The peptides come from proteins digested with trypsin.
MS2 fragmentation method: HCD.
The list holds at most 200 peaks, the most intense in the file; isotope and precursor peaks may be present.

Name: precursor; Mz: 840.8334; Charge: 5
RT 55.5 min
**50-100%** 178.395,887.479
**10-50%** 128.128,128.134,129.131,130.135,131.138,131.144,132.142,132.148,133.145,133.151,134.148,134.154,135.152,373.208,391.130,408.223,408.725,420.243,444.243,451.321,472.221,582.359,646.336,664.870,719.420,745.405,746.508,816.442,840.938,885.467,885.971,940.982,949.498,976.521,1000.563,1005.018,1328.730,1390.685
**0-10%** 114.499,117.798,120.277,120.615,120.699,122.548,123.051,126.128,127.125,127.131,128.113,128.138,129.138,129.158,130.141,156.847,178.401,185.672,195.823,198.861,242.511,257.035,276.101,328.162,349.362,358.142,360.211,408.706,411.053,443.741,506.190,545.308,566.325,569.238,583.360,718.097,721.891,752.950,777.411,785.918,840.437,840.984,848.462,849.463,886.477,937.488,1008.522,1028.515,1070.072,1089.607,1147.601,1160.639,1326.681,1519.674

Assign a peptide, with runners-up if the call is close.
#1 (tmtpro)-DPEVAAIM(ox)QDPVM(ox)QSILQQAQQNPAALQEHMK(tmtpro), 99%

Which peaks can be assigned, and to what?
126.128: reporter ion
127.125: reporter ion
127.131: reporter ion
128.128: reporter ion
128.134: reporter ion
128.138: reporter ion
129.131: reporter ion
129.138: reporter ion
130.135: reporter ion
130.141: reporter ion
131.138: reporter ion
131.144: reporter ion
132.142: reporter ion
132.148: reporter ion
133.145: reporter ion
133.151: reporter ion
134.148: reporter ion
134.154: reporter ion
135.152: reporter ion
276.101: int(M(ox)Q)
328.162: int(QQA)
360.211: y3(2+)
391.130: int(M(ox)QD)
420.243: b1
451.321: y1
472.221: int(PVM(ox)Q)
545.308: y6(2+)
582.359: y2
583.360: y2 13C
646.336: b3
664.870: y9(2+)
719.420: y3
721.891: y10(2+)
745.405: b4
777.411: y11-NH3(2+)
785.918: y11(2+)
816.442: b5
848.462: y4
849.463: y4 13C
885.467: y13(2+)
885.971: y13(2+) 13C
886.477: y13(2+) 13C2
887.479: b6
937.488: y22(3+)
940.982: y14-NH3(2+)
949.498: y14(2+)
976.521: y5
1000.563: b7
1005.018: y15-NH3(2+)
1070.072: y16(2+)
1089.607: y6
1147.601: b8
1160.639: y7
1326.681: b10-CH4SO
1328.730: y9
1390.685: b10

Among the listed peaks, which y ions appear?
y1, y2, y3, y4, y5, y6, y7, y9, y10, y11, y13, y14, y16 and y22.

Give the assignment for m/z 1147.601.
Peak m/z 1147.601 -> b8: the first 8 residues (DPEVAAIM), charge 1+.

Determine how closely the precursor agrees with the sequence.
Since the calculated m/z is 840.8335, the error works out to -0.1 ppm.